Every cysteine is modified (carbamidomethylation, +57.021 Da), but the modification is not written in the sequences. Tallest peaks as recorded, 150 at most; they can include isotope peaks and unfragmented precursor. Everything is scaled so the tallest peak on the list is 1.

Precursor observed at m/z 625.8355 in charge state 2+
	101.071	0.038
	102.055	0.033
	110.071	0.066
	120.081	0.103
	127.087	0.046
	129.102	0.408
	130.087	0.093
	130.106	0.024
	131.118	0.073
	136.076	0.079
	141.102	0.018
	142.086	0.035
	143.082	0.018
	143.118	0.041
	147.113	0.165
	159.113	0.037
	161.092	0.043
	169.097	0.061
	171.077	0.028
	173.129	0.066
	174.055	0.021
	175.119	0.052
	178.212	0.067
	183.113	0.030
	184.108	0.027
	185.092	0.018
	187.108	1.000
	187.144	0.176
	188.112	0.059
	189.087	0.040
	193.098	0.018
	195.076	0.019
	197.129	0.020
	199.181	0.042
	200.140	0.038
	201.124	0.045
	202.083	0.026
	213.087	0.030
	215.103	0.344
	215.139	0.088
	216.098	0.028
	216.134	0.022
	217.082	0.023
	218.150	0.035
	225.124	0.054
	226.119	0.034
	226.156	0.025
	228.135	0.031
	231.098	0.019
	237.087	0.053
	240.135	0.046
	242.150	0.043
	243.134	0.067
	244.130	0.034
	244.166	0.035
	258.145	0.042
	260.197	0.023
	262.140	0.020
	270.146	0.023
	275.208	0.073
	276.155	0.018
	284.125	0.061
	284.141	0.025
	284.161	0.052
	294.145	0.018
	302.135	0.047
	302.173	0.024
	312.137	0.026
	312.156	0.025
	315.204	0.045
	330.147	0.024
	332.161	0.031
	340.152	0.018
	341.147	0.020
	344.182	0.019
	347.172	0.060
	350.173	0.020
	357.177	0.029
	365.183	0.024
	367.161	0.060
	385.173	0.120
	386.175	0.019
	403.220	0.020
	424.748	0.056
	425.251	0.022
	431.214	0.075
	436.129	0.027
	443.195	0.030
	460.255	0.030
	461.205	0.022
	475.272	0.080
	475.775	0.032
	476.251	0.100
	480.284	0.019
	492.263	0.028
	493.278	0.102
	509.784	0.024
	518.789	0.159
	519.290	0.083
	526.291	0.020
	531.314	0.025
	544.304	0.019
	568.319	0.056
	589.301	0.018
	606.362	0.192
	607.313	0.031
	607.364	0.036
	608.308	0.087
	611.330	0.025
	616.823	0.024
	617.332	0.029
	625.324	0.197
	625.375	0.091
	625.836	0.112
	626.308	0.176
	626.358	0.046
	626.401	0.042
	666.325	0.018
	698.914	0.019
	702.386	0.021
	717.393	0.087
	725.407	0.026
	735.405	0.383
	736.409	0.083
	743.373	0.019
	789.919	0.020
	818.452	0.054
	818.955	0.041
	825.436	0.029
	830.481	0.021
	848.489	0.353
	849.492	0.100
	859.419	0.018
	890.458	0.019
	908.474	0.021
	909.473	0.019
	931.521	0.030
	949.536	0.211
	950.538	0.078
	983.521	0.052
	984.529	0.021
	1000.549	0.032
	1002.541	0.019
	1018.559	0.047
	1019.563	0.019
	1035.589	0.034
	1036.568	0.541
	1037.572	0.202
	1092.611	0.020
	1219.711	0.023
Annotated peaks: no ion series assigned
Call: not identified

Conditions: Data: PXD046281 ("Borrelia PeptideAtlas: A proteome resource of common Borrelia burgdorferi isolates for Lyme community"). This one is from Borreliella burgdorferi. Sample conditions: run type: fraction series; strain: B31-5A4; extract: total proteome, high pH reversed-phase fractionation; fraction: fraction 5.